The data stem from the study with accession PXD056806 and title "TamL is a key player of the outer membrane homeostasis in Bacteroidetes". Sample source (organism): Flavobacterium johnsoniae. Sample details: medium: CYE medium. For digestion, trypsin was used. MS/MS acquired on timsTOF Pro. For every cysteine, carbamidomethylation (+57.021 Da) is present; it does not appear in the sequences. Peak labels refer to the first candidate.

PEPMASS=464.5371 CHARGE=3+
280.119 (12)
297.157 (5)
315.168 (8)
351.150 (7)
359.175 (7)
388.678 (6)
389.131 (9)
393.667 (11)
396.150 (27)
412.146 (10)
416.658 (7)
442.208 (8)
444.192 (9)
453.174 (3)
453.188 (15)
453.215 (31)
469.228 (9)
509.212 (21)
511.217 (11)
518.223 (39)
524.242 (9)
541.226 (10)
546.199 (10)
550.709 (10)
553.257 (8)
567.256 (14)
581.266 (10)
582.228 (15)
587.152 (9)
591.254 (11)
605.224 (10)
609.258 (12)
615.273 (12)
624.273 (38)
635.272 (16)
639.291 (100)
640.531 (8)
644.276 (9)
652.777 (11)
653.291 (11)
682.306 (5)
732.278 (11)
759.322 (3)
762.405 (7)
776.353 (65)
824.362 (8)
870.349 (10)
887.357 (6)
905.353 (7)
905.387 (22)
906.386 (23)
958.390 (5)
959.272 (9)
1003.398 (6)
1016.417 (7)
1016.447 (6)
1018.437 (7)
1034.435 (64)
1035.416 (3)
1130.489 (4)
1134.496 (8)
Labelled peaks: 453.22 y3 +YDR | 639.29 y4 +W | 776.35 y5 +H | 388.68 y5(2+) | 905.39 y6 +E | 1034.44 y7 +E | 567.26 y8(2+) +V | 624.27 y10(2+) +GG | 652.78 y11(2+) +G | 609.26 b11(2+) | 759.32 y5-NH3 | 444.19 y6-H2O(2+) | 1016.42 y7-H2O | 509.21 y7-NH3(2+) | 615.27 y10-H2O(2+) | 644.28 y11-NH3(2+) | 396.15 internal-EEH | 453.19 internal-EHW | 582.23 internal-EEHW | 906.39 y6 iso1
Candidate peptides:
* SGGGVEEHWYDR | 0.99
Chemical formula: C60H82N18O21
Calculated monoisotopic mass: 1390.5902 Da
Precursor mass error: -0.5 ppm
Share of listed intensity explained: 58%
Cleavages seen: 9 of 11
Neutral mass: 1390.589 Da
Order not shown by the fragments: Y10-D11